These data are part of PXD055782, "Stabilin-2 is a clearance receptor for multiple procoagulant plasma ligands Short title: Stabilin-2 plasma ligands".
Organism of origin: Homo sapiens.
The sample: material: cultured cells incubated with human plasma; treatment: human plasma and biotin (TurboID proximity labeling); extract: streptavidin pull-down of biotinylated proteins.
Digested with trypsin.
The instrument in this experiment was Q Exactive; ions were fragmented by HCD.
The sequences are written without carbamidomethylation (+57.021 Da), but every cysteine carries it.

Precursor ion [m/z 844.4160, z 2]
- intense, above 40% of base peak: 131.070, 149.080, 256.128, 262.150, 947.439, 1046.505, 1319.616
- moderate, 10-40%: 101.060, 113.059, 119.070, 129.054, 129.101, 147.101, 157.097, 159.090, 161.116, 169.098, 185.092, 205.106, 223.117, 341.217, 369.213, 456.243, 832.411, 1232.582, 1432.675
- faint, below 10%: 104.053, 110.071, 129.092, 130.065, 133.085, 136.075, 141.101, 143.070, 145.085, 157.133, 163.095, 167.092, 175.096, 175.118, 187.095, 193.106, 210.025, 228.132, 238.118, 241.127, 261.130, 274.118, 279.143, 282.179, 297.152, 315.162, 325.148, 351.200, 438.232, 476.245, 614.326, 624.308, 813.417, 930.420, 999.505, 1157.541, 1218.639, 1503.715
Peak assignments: y1 +R (175.118), y2 +S (262.150), y4 +VD (476.245), y7 +NLE (832.411), y8 +N(deam) (947.439), y9 +V (1046.505), y10 +W (1232.582), y11 +S (1319.616), b2 +SP (185.092), b3 +A (256.128), b4 +I (369.213), b5 +S (456.243), y8-NH3 (930.420), b3-H2O (238.118), b4-H2O (351.200), b5-H2O (438.232), b6-H2O (624.308), a2 (157.097), a3 (228.132), a4 (341.217), PA-CO internal (141.101), PA internal (169.098), SW internal (274.118), PAI internal (282.179), Imm-W (159.090)
Best match: SPAISWVN(deam)NLEVDSR
Confidence in the match: 0.98
Modifications: deamidation on N8; Mass error: -2.3 ppm; Matched intensity: 56%; Backbone bonds with an ion: 10 of 14; Protein: UDP-glucose:glycoprotein glucosyltransferase 1 (UGGT1, Q9NYU2); Position in protein: 455-469; Observed mass: 1686.817 Da; Residues the ladder does not order: S1-P2, N9-E11, V12-D13